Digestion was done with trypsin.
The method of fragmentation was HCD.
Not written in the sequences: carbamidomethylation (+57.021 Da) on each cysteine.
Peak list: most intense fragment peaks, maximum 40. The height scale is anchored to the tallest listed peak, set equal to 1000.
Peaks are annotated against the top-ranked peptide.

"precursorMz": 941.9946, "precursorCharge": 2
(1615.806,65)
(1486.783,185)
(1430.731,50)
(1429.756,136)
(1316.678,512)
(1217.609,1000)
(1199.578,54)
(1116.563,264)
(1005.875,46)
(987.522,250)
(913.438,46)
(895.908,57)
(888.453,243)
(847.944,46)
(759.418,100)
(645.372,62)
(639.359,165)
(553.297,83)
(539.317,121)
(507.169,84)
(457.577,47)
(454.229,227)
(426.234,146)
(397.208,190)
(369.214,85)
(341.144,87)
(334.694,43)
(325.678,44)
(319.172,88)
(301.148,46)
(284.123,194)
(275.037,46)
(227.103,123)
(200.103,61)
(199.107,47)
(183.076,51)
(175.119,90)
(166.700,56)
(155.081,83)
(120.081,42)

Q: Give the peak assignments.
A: [(175.119, "y1"), (319.172, "y3"), (645.372, "y7"), (759.418, "y8"), (888.453, "y9"), (987.522, "y10"), (1116.563, "y11"), (1217.609, "y12"), (1316.678, "y13"), (1429.756, "y14"), (1486.783, "y15"), (397.208, "b4"), (454.229, "b5"), (847.944, "y17-H2O(2+)"), (369.214, "a4"), (426.234, "a5"), (155.081, "internal-GP"), (199.107, "internal-PE-CO"), (227.103, "internal-PE"), (284.123, "internal-GPE"), (341.144, "internal-GPEG")]

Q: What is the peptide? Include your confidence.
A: IGPEGLVTQ(deam)VENGGVLGSR, 0.99

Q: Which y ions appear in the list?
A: y1, y3, y7, y8, y9, y10, y11, y12, y13, y14 and y15.

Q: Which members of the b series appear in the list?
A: b4 and b5.

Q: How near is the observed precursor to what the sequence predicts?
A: The expected m/z is 941.9971, making the error -2.6 ppm.

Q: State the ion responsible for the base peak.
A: For m/z 1217.609, the assignment is y12: the last 12 residues (TQVENGGVLGSR), charge 1+.